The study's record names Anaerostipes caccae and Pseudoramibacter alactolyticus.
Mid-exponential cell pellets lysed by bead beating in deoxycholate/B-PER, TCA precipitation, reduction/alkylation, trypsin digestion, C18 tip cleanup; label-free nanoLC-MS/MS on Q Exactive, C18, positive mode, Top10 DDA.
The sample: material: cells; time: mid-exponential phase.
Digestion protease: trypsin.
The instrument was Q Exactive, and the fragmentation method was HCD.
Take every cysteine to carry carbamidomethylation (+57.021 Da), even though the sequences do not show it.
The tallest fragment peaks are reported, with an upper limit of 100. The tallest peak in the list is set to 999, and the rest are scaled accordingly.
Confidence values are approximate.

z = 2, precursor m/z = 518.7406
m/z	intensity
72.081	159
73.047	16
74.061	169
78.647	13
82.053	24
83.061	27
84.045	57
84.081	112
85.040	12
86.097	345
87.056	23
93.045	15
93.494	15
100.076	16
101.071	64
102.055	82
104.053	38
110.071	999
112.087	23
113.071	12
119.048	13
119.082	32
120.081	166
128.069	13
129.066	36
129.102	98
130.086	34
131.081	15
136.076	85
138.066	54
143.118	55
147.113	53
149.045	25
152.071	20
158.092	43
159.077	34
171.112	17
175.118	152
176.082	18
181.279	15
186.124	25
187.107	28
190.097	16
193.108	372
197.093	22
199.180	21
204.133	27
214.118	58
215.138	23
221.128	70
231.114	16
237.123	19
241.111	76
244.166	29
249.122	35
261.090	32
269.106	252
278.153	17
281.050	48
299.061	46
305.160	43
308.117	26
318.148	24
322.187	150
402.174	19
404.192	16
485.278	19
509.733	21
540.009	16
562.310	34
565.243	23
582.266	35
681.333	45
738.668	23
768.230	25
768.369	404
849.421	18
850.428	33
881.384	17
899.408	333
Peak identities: 72.08 [imm. V], 84.05 [imm. E-18], 102.06 [imm. E], 104.05 [imm. M], 110.07 [imm. H], 112.09 [imm. R-17], 120.08 [imm. F], 158.09 [y1-17], 175.12 [y1], 187.11 [internal SV], 231.11 [internal VM], 241.11 [a2], 261.09 [internal ME], 269.11 [b2], 305.16 [y2-17], 318.15 [internal MSV], 322.19 [y2], 509.73 [p-18^2], 565.24 [y4-17], 582.27 [y4], 681.33 [y5], 768.37 [y6], 899.41 [y7]
Peptide: HMSVMEFR - 99%
Molecular formula: C44H69N13O12S2; Mass error: +3.5 ppm; Bond coverage: 6 of 7; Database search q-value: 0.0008; Protein match: Ethanolamine ammonia-lyase large subunit (eutB, E6MIA1); Protein positions: 90-97; Species: Pseudoramibacter alactolyticus; Observed mass: 1035.467 Da; Residues whose order the peaks leave open: M5-E6